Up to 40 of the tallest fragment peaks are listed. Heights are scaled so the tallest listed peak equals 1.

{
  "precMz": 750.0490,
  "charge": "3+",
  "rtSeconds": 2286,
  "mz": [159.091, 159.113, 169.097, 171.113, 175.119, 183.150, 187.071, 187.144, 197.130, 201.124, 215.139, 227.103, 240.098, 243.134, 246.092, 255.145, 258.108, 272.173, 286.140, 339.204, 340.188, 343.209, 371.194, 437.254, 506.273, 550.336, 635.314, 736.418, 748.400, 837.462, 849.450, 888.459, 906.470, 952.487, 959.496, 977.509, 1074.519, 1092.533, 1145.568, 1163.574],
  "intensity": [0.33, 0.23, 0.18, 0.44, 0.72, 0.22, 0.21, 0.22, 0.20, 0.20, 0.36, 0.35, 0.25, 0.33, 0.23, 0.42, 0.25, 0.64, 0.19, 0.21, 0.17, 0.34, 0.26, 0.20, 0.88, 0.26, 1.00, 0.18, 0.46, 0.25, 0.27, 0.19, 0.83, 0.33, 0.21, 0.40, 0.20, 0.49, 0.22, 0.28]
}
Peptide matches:
- AVMNSVIEQLADAGTIEYAPR	near certain, 99%
PTMs: none
Molecular formula: C97H158N26O33S
Calculated monoisotopic mass: 2247.1205 Da
Precursor error: +2.1 ppm
Intensity explained: 77%
Bonds covered: 12 of 20
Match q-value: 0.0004
Protein: Translation initiation factor IF-3 (infC, A0A0K2G714)
Location: 129-149
Observed mass: 2247.125 Da
Stretches of unproven order: A1-V2, M3-L10
Marked peaks: 169.097: internal AP; 171.113: b2; 175.119: y1; 187.071: internal AD; 187.144: internal TI-CO; 197.130: internal TI-H2O; 215.139: internal TI; 240.098: internal EQ-H2O; 243.134: internal IE; 246.092: internal MN; 255.145: y2-NH3; 258.108: internal EQ; 272.173: y2; 343.209: y3; 371.194: internal IEQ; 506.273: y4; 635.314: y5; 748.400: y6; 849.450: y7; 888.459: y8-H2O; 906.470: y8; 959.496: y9-H2O; 977.509: y9; 1074.519: y10-H2O; 1092.533: y10; 1145.568: y11-H2O; 1163.574: y11
Another precursor seems to contribute: GTNDKESPMPAIHKPPISLSLPELAAVDTWLYVR [z=5] - 437.254: y3; 550.336: y4; 736.418: y5; 837.462: y6; 952.487: y7

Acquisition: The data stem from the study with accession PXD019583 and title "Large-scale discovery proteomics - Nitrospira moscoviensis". Sample from Nitrospira moscoviensis. The sample: strain: M-1; genome: NZ_CP011801.1; material: cells; medium: NOB mineral salts medium with nitrite; setting: membrane bioreactor, steady state; extract: membrane protein fraction (DDM solubilised). The proteins were cleaved with trypsin. Measured on Q Exactive.